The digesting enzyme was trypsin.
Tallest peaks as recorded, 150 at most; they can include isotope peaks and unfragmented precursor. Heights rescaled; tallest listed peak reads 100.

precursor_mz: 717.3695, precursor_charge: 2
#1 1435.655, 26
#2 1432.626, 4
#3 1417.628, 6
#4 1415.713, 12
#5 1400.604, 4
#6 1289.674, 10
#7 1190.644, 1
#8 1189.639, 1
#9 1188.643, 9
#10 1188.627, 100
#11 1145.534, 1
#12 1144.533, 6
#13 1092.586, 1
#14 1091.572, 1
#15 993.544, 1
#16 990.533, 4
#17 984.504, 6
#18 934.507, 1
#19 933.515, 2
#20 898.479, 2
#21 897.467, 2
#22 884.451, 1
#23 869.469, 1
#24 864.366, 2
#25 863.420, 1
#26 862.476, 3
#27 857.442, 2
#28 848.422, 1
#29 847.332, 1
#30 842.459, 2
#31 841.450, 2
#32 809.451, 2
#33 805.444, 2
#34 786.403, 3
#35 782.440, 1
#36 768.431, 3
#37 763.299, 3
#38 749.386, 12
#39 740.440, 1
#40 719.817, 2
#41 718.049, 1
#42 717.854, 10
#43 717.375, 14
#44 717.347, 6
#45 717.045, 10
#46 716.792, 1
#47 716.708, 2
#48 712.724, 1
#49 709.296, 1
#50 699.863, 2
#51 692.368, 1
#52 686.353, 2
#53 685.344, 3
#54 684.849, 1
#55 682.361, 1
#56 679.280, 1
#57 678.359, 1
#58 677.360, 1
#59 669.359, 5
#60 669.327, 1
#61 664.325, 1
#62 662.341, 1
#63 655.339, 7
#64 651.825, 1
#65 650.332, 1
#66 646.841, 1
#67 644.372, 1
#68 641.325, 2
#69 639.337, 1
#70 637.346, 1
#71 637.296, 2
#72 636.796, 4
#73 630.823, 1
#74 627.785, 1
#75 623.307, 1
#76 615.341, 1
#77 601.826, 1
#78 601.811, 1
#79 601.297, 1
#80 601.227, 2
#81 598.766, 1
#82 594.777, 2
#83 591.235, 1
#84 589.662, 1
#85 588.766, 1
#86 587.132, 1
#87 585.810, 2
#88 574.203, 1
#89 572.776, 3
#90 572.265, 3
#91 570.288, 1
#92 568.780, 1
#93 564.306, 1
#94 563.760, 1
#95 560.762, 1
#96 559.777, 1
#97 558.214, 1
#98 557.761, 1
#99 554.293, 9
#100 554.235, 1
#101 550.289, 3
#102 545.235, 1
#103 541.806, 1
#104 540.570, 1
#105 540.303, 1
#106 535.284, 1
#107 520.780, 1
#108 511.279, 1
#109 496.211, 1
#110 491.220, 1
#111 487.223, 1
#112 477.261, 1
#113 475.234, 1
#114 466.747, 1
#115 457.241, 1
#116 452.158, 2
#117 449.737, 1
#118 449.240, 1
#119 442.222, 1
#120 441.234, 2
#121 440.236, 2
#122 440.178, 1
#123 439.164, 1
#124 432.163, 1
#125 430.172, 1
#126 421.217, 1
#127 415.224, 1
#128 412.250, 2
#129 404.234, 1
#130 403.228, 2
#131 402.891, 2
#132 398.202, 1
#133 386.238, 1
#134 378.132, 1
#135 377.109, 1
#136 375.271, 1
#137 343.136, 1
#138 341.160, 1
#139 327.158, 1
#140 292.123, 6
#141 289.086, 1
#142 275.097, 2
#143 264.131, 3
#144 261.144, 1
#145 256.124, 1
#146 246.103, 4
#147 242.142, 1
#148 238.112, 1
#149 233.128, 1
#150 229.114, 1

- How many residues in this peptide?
  Length: 15 residues.

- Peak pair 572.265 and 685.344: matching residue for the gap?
  The observed gap, 113.079, agrees with the residue mass of leucine or isoleucine (L/I), 113.084.

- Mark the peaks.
  717.375 prec++
749.386 y8
1289.674 y14
1188.643 y13
990.533 y11
246.103 b2
862.476 y9
550.289 y6
685.344 b7
572.265 b6
686.353 b7 13C
585.810 y13-H2O++
933.515 y10
403.228 y5
1091.572 y12
1189.639 y13 13C
678.359 y7
1190.644 y13 13C2
884.451 b9

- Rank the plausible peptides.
  [+57.0215]-STPTGAIAQFAAGGK (highly likely, 90%)

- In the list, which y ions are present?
  y5, y6, y7, y8, y9, y10, y11, y12, y13 and y14.

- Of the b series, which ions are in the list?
  b2, b6, b7 and b9.

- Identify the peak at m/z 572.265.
  m/z 572.265 corresponds to b6, i.e. the first 6 residues (STPTGA), charge 1+.